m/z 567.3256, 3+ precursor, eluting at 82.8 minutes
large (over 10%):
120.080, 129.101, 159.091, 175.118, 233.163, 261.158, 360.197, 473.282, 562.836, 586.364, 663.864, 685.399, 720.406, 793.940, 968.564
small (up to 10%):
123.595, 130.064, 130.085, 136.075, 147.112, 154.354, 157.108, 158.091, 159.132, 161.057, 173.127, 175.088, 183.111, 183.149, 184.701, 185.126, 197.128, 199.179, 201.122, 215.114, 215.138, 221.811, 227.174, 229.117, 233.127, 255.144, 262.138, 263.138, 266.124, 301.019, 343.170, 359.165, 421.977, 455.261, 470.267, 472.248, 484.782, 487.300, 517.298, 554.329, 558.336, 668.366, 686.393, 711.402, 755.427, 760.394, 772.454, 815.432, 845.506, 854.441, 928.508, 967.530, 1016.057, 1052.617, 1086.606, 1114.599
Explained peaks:
175.118,y1
360.197,y4
473.282,y5
586.364,y6
968.564,y9
484.782,y9²⁺
562.836,y10²⁺
663.864,y12²⁺
720.406,y13²⁺
793.940,y14²⁺
261.158,b2
1114.599,b9
157.108,y1-H2O
158.091,y1-NH3
215.114,y2-NH3
343.170,y4-NH3
711.402,y13-H2O²⁺
233.163,a2
1086.606,a9
173.127,int. LS-CO
183.111,int. LS-H2O
197.128,int. PV
199.179,int. LI-CO
201.122,int. LS
227.174,int. LI
359.165,int. SDR
472.248,int. LSDR
120.080,F immonium
159.091,W immonium
Assignment: IFLSDRPVWLIGAGR
ID confidence: high
Mods: none | Explained intensity: 73% | Bonds covered: 9 of 14 | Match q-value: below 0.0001 | Neutral mass: 1698.955 Da | Residues whose order the peaks leave open: S4-D5, P7-W9, G12-G14

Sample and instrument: Species sampled: Nitrospira moscoviensis. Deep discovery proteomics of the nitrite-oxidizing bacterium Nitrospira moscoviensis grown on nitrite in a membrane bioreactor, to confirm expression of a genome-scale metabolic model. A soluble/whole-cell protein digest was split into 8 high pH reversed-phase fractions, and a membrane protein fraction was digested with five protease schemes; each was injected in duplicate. Sample details: run type: fraction series; strain: M-1; genome: NZ_CP011801.1; material: cells; medium: NOB mineral salts medium with nitrite; setting: membrane bioreactor, steady state; extract: soluble protein fraction, high pH reversed-phase fractionated; fraction: high pH fraction 8. Digestion: trypsin. Acquisition instrument: Q Exactive.